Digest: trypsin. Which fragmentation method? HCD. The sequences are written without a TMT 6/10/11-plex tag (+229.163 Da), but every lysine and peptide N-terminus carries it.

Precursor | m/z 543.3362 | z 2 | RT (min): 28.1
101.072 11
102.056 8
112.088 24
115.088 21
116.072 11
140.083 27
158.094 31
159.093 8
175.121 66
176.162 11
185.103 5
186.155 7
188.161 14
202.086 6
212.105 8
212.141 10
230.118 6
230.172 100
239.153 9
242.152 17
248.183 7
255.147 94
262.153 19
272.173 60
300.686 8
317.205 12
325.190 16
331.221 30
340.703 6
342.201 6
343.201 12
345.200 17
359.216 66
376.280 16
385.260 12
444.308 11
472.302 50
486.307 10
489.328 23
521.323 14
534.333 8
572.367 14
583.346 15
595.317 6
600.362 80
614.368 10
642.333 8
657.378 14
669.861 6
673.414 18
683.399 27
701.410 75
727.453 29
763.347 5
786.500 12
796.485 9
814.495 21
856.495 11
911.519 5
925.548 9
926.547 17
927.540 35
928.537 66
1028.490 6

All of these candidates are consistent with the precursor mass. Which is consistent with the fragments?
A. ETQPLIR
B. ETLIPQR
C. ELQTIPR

C (ELQTIPR). Looking at matched b and y ions, we get 3 for A, 3 for B and 11 for C.

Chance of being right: 0.99
Assignments: 101.07 immonium Q; 102.06 immonium E; 112.09 immonium R-NH3; 158.09 y1-NH3; 175.12 y1; 212.11 internal-QT-H2O; 230.12 internal-QT; 230.17 cleaved tag; 242.15 internal-LQ; 255.15 y2-NH3; 272.17 y2; 325.19 internal-LQT-H2O; 331.22 a1; 343.20 internal-LQT; 359.22 b1; 385.26 y3; 444.31 a2; 472.30 b2; 486.31 y4; 534.33 precursor-H2O²⁺; 572.37 a3; 600.36 b3; 614.37 y5; 673.41 a4; 683.40 b4-H2O; 701.41 b4; 727.45 y6; 786.50 a5; 796.49 b5-H2O; 814.50 b5